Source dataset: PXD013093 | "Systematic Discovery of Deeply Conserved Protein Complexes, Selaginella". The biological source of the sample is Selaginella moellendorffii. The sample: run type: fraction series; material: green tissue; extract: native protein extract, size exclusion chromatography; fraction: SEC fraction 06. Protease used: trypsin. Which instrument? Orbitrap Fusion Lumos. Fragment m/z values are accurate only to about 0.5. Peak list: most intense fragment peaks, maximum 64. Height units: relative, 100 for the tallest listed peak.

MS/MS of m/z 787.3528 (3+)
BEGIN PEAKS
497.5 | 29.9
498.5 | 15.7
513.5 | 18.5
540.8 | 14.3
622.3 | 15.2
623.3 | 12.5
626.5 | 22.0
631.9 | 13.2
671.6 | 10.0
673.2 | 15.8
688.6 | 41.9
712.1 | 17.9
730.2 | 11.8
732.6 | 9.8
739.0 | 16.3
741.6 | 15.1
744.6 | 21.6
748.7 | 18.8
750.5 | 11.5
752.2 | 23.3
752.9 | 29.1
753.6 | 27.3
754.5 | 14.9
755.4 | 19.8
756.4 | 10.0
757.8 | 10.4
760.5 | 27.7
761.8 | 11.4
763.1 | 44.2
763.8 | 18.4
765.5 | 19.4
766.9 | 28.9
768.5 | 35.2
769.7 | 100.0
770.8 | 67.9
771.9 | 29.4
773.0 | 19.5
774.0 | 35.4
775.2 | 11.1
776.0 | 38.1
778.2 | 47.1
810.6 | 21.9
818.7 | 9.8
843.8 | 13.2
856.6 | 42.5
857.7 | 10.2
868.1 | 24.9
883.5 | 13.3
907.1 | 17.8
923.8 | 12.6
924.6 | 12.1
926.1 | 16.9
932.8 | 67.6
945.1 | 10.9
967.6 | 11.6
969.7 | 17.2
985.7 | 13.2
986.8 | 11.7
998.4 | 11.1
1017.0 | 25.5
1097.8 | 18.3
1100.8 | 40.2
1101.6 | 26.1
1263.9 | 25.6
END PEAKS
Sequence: KQQQQQQEAYDEDDEPAGPR, 0.99
Modified residues: none; Molecular formula: C96H146N30O40; Monoisotopic mass: 2359.0313 Da; Cleavages seen: 10 of 19; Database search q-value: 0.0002; Protein's organism: Selaginella moellendorffii; Neutral mass: 2359.037 Da; Residues the ladder does not order: K1-Q4, E8-A9, P16-R20
Annotation:
y5	497.5
b4	513.5
y6	626.5
b11^2+	688.6
y13^2+	732.6
y7 or a6	741.6
b6	769.7
b13^2+	810.6
y8	856.6
y8 isotope	857.7
b14^2+	868.1
b15-H2O^2+	923.8
b15^2+	932.8
y9-H2O	967.6
y9	985.7
b9	1097.8
y10	1100.8
y10 isotope	1101.6